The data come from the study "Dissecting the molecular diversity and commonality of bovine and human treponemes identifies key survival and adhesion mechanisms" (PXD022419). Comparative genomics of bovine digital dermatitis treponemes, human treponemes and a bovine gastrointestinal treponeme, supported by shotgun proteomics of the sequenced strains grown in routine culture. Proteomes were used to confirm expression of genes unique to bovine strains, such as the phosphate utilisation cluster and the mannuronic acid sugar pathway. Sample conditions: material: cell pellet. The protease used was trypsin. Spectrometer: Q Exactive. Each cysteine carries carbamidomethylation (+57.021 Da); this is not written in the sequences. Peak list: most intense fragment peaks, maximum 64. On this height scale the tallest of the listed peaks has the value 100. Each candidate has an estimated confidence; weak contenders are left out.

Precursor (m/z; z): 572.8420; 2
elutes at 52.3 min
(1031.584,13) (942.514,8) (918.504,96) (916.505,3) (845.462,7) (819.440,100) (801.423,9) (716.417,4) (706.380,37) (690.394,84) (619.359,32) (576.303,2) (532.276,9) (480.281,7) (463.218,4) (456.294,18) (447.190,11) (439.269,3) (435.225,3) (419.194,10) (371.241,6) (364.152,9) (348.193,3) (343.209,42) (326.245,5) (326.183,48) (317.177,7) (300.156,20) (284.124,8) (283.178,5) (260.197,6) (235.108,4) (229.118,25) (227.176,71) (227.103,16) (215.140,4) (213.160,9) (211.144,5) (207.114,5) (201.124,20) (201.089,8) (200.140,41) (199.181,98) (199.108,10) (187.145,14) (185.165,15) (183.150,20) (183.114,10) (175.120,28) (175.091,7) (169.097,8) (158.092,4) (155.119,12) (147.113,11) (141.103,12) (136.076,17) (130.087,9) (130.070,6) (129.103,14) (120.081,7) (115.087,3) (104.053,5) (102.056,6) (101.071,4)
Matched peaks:
175.120 y1 +R
343.209 y3 +PA
456.294 y4 +I
619.359 y5 +Y
690.394 y6 +A
819.440 y7 +E
918.504 y8 +V
1031.584 y9 +L
227.176 b2 +IL
326.245 b3 +V
158.092 y1-NH3
326.183 y3-NH3
439.269 y4-NH3
801.423 y7-H2O
199.181 a2
141.103 internal-PA-CO
169.097 internal-PA
183.150 internal-IP-CO
185.165 internal-LV-CO
201.089 internal-EA
201.124 internal-VE-CO
207.114 internal-AY-CO
211.144 internal-IP
213.160 internal-LV
229.118 internal-VE
235.108 internal-AY
300.156 internal-VEA
348.193 internal-AYI
364.152 internal-EAY
463.218 internal-VEAY
102.056 E immonium
136.076 Y immonium
Top candidate: ILVEAYIPAR
Chance of being right: 99%
Competing matches: -
From protein: D-alanine--D-alanine ligase (ddl, A0A0B7GXS3) | Location: 219-228